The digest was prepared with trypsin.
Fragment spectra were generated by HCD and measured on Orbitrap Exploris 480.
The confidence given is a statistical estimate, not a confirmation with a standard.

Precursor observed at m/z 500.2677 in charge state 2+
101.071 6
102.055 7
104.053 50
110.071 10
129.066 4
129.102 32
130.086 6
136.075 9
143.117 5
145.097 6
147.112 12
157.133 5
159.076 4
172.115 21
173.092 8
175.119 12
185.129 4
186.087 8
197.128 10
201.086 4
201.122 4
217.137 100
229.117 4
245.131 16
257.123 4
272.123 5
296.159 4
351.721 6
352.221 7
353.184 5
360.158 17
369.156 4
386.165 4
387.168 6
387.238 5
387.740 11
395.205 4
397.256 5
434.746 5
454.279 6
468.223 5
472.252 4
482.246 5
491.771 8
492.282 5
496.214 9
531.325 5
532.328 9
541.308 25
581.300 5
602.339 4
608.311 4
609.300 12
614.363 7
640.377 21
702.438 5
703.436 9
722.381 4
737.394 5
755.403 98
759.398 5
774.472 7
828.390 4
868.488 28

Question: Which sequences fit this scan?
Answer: MLDVSGHLK
Est. probability: 0.99
Competing matches: -

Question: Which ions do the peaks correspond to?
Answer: y(1) (147.112), y(3) (397.256), y(4) (454.279), y(5) (541.308), y(6) (640.377), y(7) (755.403), y(8) (868.488), y(8)^2 (434.746), b(2) (245.131), b(3) (360.158), y(1)-H2O (129.102), y(1)-NH3 (130.086), y(7)-H2O (737.394), a(2) (217.137), internal LD-CO (201.122), internal LD (229.117), internal SGHL (395.205), immonium M (104.053), immonium H (110.071)